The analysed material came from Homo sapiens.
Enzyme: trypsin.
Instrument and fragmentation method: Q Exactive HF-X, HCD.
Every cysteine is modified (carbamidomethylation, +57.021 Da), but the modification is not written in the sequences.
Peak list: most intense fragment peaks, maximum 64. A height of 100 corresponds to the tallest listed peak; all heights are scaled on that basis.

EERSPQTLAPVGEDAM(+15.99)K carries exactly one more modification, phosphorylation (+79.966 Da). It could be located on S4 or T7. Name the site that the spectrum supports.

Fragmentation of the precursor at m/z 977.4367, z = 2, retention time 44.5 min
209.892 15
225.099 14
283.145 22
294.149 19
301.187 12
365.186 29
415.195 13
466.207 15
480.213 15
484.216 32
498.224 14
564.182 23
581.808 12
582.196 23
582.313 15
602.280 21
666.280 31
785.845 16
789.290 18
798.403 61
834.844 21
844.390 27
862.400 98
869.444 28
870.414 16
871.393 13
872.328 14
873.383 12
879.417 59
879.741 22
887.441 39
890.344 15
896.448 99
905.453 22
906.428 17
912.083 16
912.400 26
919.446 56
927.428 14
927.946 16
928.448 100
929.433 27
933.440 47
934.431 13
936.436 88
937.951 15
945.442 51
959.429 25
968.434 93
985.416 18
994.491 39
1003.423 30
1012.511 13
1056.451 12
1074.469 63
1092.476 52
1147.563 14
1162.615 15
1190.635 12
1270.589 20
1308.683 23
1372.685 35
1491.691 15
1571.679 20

Result: site S4, EERS(+79.97)PQTLAPVGEDAM(+15.99)K. A modification at S4 accounts for b4 at 582.196, y11 at 1147.563 and y13 at 1372.685, whereas one at T7 does not.

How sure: confident
Fragment assignments: 294.149 = y2, 301.187 = y3-CH4SO, 365.186 = y3, 415.195 = b3, 480.213 = y4, 484.216 = b4-H3PO4, 498.224 = PVGED internal, 564.182 = b4-H2O, 582.196 = b4, 602.280 = y6-CH4SO, 666.280 = y6, 789.290 = b6-H2O, 798.403 = y8-CH4SO, 844.390 = y8-H2O, 862.400 = y8, 869.444 = y9-CH4SO, 890.344 = b7-H2O, 928.448 = parent-H3PO4 2+, 933.440 = y9, 945.442 = parent-CH4SO 2+, 968.434 = parent-H2O 2+, 994.491 = b9-H3PO4, 1003.423 = b8-H2O, 1074.469 = b9-H2O, 1092.476 = b9, 1147.563 = y11, 1270.589 = b11-H2O, 1308.683 = y13-CH4SO, 1372.685 = y13, 1571.679 = b14-H2O